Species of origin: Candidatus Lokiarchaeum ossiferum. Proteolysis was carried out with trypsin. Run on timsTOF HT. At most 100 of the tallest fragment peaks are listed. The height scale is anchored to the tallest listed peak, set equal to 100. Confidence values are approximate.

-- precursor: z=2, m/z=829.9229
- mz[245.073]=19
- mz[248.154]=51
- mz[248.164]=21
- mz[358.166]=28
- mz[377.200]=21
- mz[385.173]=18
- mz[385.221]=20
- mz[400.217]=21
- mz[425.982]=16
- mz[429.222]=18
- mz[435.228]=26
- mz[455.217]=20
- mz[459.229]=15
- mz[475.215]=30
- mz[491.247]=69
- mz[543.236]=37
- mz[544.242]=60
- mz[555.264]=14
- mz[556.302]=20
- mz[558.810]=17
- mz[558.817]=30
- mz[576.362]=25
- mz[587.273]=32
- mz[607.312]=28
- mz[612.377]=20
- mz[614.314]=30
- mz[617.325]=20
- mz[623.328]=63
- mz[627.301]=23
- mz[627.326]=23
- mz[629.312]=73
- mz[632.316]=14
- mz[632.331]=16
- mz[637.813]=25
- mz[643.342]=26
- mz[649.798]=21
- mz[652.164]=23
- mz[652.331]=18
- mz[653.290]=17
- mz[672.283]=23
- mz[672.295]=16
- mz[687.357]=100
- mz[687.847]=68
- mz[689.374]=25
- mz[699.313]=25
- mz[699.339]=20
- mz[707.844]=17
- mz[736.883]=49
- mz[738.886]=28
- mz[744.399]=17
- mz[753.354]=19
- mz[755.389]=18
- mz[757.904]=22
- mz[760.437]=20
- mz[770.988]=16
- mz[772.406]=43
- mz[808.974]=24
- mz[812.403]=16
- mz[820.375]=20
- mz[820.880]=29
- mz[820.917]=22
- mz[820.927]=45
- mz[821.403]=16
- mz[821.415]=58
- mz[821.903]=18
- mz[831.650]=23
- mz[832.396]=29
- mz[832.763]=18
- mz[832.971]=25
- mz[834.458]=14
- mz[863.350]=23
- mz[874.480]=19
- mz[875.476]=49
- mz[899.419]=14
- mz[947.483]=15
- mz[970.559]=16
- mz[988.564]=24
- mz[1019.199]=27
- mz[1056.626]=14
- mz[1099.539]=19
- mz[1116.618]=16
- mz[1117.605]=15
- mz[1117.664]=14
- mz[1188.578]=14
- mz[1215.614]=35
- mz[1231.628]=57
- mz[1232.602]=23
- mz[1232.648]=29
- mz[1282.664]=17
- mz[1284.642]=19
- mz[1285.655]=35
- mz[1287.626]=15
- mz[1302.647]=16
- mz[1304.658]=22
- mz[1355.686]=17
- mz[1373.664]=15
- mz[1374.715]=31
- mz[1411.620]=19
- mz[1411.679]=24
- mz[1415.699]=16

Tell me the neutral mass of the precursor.
The m/z less the proton mass (1.00728), all multiplied by 2, is 1657.831 Da.

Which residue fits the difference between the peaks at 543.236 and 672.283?
They sit 129.047 apart, and that matches glutamate (E) (residue mass 129.043).

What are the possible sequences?
DAVAADELNRINETK (secure)

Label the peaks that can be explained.
687.357 [y12 2+] | 491.247 [y4] | 1231.628 [y10] | 736.883 [y13 2+] | 772.406 [y14 2+] | 543.236 [b6] | 1285.655 [y11-NH3] | 607.312 [y10-H2O 2+] | 1411.679 [b13] | 672.283 [b7] | 820.917 [parent-H2O 2+] | 248.164 [y2] | 377.200 [y3] | 760.437 [y6] | 1284.642 [y11-H2O] | 874.480 [y7] | 429.222 [y7-NH3 2+] | 821.903 [parent-NH3 2+ 13C] | 558.810 [y9 2+] | 1282.664 [b12] | 1355.686 [y12-H2O] | 1116.618 [y9] | 821.403 [parent-NH3 2+] | 1302.647 [y11] | 899.419 [b9]